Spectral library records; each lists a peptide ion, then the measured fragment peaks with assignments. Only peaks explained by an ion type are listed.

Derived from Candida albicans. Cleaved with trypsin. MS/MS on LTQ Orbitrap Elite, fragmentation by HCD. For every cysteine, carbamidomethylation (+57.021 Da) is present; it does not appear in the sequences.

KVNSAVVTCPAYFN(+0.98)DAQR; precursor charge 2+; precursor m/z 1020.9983
1542.721  52 = y13 13C
1541.711  45 = y13
1442.645  97 = y12
1343.580  100 = y11
1242.524  51 = y10
1082.497  87 = y9
1012.495  17 = p-NH3++
959.499  16 = b9
914.405  10 = y7
799.467  12 = b8
751.340  12 = y6
698.425  40 = b7
599.355  63 = b6
582.329  11 = b6-NH3
581.343  9 = b6-H2O
571.360  34 = a6
500.287  31 = b5
497.203  12 = int AYFN(+0.98)
489.244  44 = y4
483.265  14 = b5-NH3
472.292  12 = a5
374.218  51 = y3
372.190  43 = int VNSA
342.215  15 = b3
325.190  14 = b3-NH3
324.202  9 = b3-H2O
273.121  37 = int NSA
228.172  12 = b2
202.083  19 = int NS
201.125  11 = int VT
200.176  10 = a2
175.120  50 = y1
136.077  11 = immonium Y
120.082  13 = immonium F
101.108  10 = a1
Match confidence: near certain

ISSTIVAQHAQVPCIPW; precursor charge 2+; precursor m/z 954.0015
1605.852  8 = b15
1235.682  29 = b12
1136.617  18 = b11
1008.546  7 = b10
937.519  8 = b9
436.232  6 = int VAQH
371.176  22 = int PCI
302.152  100 = y2
205.098  10 = y1
201.125  8 = b2
110.072  8 = immonium H
Match confidence: near certain